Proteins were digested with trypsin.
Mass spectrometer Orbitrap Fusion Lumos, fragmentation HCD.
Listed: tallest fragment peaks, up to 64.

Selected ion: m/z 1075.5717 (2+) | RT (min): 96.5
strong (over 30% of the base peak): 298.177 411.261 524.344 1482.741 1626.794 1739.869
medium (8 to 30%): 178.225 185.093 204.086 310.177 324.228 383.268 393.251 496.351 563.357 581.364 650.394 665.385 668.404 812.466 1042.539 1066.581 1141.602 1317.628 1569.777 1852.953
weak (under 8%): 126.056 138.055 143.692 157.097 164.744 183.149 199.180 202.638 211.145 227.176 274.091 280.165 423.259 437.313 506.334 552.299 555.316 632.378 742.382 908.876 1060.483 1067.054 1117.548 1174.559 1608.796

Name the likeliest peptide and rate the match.
SPIILGSPEDVTEFLEIYK - 0.99

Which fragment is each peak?
ion	m/z
a2	157.097
int PI-CO	183.149
b2	185.093
int II-CO	199.180
int PI	211.145
int II	227.176
b3-H2O	280.165
b3	298.177
y2	310.177
int PII	324.228
a4	383.268
b4-H2O	393.251
b4	411.261
y3	423.259
int PIIL	437.313
a5	496.351
b5-H2O	506.334
b5	524.344
y4	552.299
b6-H2O	563.357
b6	581.364
b7-H2O	650.394
y5	665.385
b7	668.404
y6	812.466
y8	1042.539
precursor-H2O²⁺	1066.581
precursor-NH3²⁺	1067.054
y9	1141.602
y12	1482.741
y13	1569.777
y14-H2O	1608.796
y14	1626.794
y15	1739.869
y16	1852.953

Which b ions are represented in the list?
b2, b3, b4, b5, b6 and b7.

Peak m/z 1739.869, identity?
m/z 1739.869 = y15; the last 15 residues (LGSPEDVTEFLEIYK), charge 1+.

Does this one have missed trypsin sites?
The peptide contains none.